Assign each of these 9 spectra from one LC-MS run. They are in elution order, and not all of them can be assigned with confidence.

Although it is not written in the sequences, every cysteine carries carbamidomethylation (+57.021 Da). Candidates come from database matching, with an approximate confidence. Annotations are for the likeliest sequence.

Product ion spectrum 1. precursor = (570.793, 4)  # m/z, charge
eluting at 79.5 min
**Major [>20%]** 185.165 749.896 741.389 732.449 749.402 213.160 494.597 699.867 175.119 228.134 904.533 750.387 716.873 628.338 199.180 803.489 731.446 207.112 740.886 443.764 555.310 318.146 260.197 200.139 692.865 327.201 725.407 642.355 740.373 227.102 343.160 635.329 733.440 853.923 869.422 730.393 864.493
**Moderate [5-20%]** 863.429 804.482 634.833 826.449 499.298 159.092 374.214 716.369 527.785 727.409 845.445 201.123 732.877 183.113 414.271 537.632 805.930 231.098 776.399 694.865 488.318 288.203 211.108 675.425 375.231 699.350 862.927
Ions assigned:
| m/z | ion |
|---|---|
| 375.23 | y3 |
| 725.41 | y6 |
| 826.45 | y7 |
| 527.79 | y9++ |
| 634.83 | y11++ |
| 699.35 | y12++ |
| 862.93 | y15++ |
| 213.16 | b2 |
| 327.20 | b3 |
| 555.31 | b5 |
| 740.89 | y13-H2O++ |
| 853.92 | y15-H2O++ |
| 635.33 | b6-NH3 |
| 185.17 | a2 |
| 343.16 | int. NLD |
| 741.39 | y13-H2O++ 13C |
| 863.43 | y15++ 13C |
First choice: IVNLDPETEDVDLTHGRIDK at M+1, probability 0.90
PTMs: none
Order not fixed by the main ion series: I1-V2, L4-D5, P6-T8, D10-V11, D12-L13, H15-R17, I18-K20

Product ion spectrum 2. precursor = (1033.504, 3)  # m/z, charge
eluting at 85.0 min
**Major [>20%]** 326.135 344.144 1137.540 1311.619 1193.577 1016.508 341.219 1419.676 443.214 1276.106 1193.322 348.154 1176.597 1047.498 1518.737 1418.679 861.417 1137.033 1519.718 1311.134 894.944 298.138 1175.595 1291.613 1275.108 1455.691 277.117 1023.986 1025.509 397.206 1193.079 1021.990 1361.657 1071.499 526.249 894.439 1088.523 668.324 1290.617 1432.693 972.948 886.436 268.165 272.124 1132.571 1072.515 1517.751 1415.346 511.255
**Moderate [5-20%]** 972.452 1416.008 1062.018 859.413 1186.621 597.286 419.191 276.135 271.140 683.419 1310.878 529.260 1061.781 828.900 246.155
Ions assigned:
| m/z | ion |
|---|---|
| 668.32 | y10++ |
| 1432.69 | y11 |
| 1519.72 | y12 |
| 828.90 | y13++ |
| 972.45 | y16++ |
| 1021.99 | y17++ |
| 1137.03 | y19++ |
| 1193.58 | y20++ |
| 1275.11 | y21++ |
| 529.26 | b6-H2O |
| 972.95 | y16++ 13C |
| 1137.54 | y19++ 13C |
First choice: SVSTTAYIMVVTGEHSPHKEQSEQFFR at M+3, probability 0.90
PTMs: none
Order not fixed by the main ion series: S1-A6, M9-V10, T12-E14, H18-R27

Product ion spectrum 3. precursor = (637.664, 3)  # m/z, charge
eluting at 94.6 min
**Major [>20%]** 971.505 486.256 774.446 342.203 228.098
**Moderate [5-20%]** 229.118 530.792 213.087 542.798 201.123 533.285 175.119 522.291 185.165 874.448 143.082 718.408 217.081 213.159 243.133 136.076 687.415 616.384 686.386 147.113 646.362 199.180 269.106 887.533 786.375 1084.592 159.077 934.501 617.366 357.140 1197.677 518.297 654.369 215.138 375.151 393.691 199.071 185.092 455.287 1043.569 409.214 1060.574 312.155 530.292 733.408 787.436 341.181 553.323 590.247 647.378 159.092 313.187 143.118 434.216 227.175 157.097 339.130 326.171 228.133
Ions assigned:
| m/z | ion |
|---|---|
| 175.12 | y1 |
| 434.22 | y3 |
| 533.29 | y4 |
| 646.36 | y5 |
| 733.41 | y6 |
| 159.08 | b2 |
First choice: GTAEGVHSPLDLSIVVCR at M+1, probability 0.85
PTMs: only the fixed ones
Order not fixed by the main ion series: G1-T2, A3-L12, V16-C17

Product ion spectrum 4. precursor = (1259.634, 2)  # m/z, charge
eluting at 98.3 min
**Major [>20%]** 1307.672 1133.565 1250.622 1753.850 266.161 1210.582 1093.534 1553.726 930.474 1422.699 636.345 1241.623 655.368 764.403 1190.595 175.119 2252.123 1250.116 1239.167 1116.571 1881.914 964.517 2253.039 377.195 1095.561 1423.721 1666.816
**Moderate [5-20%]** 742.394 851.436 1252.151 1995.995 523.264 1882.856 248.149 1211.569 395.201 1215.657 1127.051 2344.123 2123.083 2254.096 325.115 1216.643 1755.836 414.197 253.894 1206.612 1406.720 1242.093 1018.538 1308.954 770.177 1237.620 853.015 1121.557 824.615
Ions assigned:
| m/z | ion |
|---|---|
| 175.12 | y1 |
| 655.37 | y5 |
| 742.39 | y6 |
| 930.47 | y8 |
| 1093.53 | y9 |
| 1206.61 | y10 |
| 1307.67 | y11 |
| 1422.70 | y12 |
| 1553.73 | y13 |
| 1666.82 | y14 |
| 1753.85 | y15 |
| 1881.91 | y16 |
| 2123.08 | y18 |
| 2252.12 | y19 |
| 1190.60 | y20++ |
| 266.16 | b2 |
| 395.20 | b3 |
| 523.26 | b4 |
| 636.35 | b5 |
| 764.40 | b6 |
| 851.44 | b7 |
| 964.52 | b8 |
| 1095.56 | b9 |
| 1210.58 | b10 |
| 248.15 | b2-H2O |
| 377.20 | b3-H2O |
| 1406.72 | b12-H2O |
| 1250.12 | parent-H2O++ |
| 1250.62 | parent-NH3++ |
First choice: HKEQLQSLMDTLYSTSPHFVR at M+1, probability 0.99
PTMs: none
Order not fixed by the main ion series: S14-T15, P17-V20

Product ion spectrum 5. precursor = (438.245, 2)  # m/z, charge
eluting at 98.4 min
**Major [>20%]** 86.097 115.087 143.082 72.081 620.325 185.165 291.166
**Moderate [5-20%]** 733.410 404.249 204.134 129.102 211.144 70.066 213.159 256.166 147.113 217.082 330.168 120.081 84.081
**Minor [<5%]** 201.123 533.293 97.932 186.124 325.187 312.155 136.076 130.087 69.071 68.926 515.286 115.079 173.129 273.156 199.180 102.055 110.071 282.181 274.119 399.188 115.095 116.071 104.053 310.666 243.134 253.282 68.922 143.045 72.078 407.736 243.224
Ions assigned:
| m/z | ion |
|---|---|
| 147.11 | y1 |
| 204.13 | y2 |
| 291.17 | y3 |
| 404.25 | y4 |
| 533.29 | y5 |
| 620.33 | y6 |
| 310.67 | y6++ |
| 733.41 | y7 |
| 143.08 | b1 |
| 256.17 | b2 |
| 129.10 | y1-H2O |
| 130.09 | y1-NH3 |
| 186.12 | y2-H2O |
| 273.16 | y3-H2O |
| 515.29 | y5-H2O |
| 325.19 | b3-H2O |
| 115.09 | a1 |
| 173.13 | int. IS-CO |
| 201.12 | int. IS |
| 217.08 | int. SE |
| 243.13 | int. EL |
| 312.16 | int. ISE-H2O |
| 330.17 | int. ISE |
| 72.08 | imm V |
| 84.08 | imm K-NH3 |
| 86.10 | imm L/I |
| 102.06 | imm E |
First choice: (+43.01)-VISELSGK, probability 0.90
PTMs: carbamylation on the N-terminus
Order not fixed by the main ion series: none

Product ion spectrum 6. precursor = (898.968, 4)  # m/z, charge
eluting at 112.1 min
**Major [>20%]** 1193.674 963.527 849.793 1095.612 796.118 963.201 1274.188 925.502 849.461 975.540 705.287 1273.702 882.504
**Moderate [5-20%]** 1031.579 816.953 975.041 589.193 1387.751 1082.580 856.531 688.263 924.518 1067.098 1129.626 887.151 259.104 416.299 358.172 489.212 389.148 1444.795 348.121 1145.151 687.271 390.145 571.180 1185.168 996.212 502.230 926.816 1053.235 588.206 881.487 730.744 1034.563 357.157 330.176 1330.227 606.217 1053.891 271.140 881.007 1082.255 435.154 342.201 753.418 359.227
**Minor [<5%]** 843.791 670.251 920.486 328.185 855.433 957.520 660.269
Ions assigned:
| m/z | ion |
|---|---|
| 416.30 | y3 |
| 816.95 | y13++ |
| 881.01 | y14++ |
| 924.52 | y15++ |
| 975.04 | y16++ |
| 1031.58 | y17++ |
| 1067.10 | y18++ |
| 1095.61 | y19++ |
| 730.74 | y19+++ |
| 1145.15 | y20++ |
| 1193.67 | y21++ |
| 796.12 | y21+++ |
| 1273.70 | y22++ |
| 849.46 | y22+++ |
| 1330.23 | y23++ |
| 887.15 | y23+++ |
| 1387.75 | y24++ |
| 925.50 | y24+++ |
| 963.20 | y25+++ |
| 996.21 | y26+++ |
| 1053.24 | y28+++ |
| 1082.26 | y29+++ |
| 348.12 | b3 |
| 435.15 | b4 |
| 606.22 | b6 |
| 705.29 | b7 |
| 1185.17 | y21-NH3++ |
| 588.21 | b6-H2O |
| 589.19 | b6-NH3 |
| 687.27 | b7-H2O |
| 688.26 | b7-NH3 |
| 259.10 | int. SGN |
| 271.14 | int. GNV |
| 328.19 | int. VID |
| 342.20 | int. IDL |
| 357.16 | int. CPV |
| 358.17 | int. SGNV |
| 389.15 | int. DLC |
| 390.15 | int. MSGN |
| 502.23 | int. IDLC |
| 849.79 | y22+++ 13C |
| 975.54 | y16++ 13C |
| 1082.58 | y29+++ 13C |
First choice: SEMSGNVIDLCPVGALTSKPYAFVARPWELRK at M+1, probability 0.99
PTMs: only the fixed ones
Order not fixed by the main ion series: S1-M3, G5-N6, P20-E29, L30-K32

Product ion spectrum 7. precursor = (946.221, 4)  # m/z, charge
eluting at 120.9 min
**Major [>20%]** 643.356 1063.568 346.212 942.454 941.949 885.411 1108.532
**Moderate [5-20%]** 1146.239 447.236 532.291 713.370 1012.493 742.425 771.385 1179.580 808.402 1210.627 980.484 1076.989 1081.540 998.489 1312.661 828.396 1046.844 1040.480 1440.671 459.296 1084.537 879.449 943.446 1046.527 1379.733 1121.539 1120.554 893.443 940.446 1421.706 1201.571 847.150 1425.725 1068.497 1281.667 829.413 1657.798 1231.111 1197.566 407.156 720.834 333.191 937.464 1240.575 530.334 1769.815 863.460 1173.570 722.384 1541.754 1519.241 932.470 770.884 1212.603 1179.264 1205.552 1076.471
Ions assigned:
| m/z | ion |
|---|---|
| 333.19 | y2 |
| 447.24 | y3 |
| 643.36 | y5 |
| 742.43 | y6 |
| 1063.57 | y9 |
| 532.29 | y9++ |
| 1210.63 | y10 |
| 1281.67 | y11 |
| 1425.73 | y13 |
| 713.37 | y13++ |
| 770.88 | y14++ |
| 828.40 | y15++ |
| 1769.82 | y16 |
| 885.41 | y16++ |
| 941.95 | y17++ |
| 998.49 | y18++ |
| 1201.57 | y21++ |
| 1012.49 | y27+++ |
| 346.21 | b3 |
| 459.30 | b4 |
| 530.33 | b5 |
| 1379.73 | b13 |
| 829.41 | b15++ |
| 893.44 | b16++ |
| 1046.84 | b29+++ |
| 407.16 | int. YDQ |
| 771.39 | y14++ 13C |
| 942.45 | y17++ 13C |
First choice: VFVLADTPGHQTLYDQILNDDGSAFPSHVPVNWK at M+1, probability 0.99
PTMs: none
Order not fixed by the main ion series: V1-V3, D6-T7, P8-L13, Y14-D15, G22-S23, P26-H28, P30-V31, W33-K34

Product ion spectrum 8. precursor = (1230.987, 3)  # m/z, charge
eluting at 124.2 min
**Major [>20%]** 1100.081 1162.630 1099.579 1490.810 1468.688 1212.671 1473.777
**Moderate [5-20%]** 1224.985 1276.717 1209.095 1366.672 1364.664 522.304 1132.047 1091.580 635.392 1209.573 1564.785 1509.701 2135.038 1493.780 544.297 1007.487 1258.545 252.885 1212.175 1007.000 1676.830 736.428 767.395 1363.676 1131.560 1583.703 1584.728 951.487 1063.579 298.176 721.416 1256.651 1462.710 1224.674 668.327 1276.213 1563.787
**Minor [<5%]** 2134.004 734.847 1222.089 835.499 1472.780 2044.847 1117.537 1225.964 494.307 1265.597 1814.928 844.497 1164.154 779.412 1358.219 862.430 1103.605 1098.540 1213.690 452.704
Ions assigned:
| m/z | ion |
|---|---|
| 844.50 | y15++ |
| 1063.58 | y19++ |
| 1162.63 | y21++ |
| 1212.18 | y22++ |
| 1276.21 | y23++ |
| 862.43 | b7 |
| 1366.67 | b11 |
| 1564.79 | b13 |
| 835.50 | y15-H2O++ |
| 1224.99 | parent-NH3+++ |
| 1212.67 | y22++ 13C |
| 1276.72 | y23++ 13C |
First choice: ELYDLIDNYKVPTPPEDLAVYQTLRPTVTAVR at M+1, probability 0.60

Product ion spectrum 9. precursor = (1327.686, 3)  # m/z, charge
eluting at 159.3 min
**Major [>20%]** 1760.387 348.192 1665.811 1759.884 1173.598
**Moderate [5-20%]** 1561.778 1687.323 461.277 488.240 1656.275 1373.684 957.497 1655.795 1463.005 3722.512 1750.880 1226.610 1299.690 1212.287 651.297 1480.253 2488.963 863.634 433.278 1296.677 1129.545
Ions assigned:
| m/z | ion |
|---|---|
| 488.24 | y4 |
| 651.30 | y5 |
| 1480.25 | y25++ |
| 1561.78 | y26++ |
| 1759.88 | y29++ |
| 348.19 | b3 |
| 461.28 | b4 |
| 1750.88 | y29-H2O++ |
| 433.28 | a4 |
| 1760.39 | y29++ 13C |
First choice: YALLPLWYTLFFHASQDGTPIIRPLWVEYPEDK at M+2, probability 0.45; YALLPLWYTLFFHASQ(+0.98)DGTPIIRPLWVEYPEDK at M+1, probability 0.15

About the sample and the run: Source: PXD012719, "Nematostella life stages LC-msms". Source organism: Nematostella vectensis. The study compares proteomes, especially toxin abundances, across life stages of the sea anemone Nematostella vectensis. Unfertilized eggs (4 replicates) were re-run separately from other stages to avoid carry-over of abundant adult toxins, and one adult female sample was re-run for comparability with the earlier dataset. The digestion used trypsin. Tandem mass spectra were obtained on Q Exactive by means of HCD fragmentation.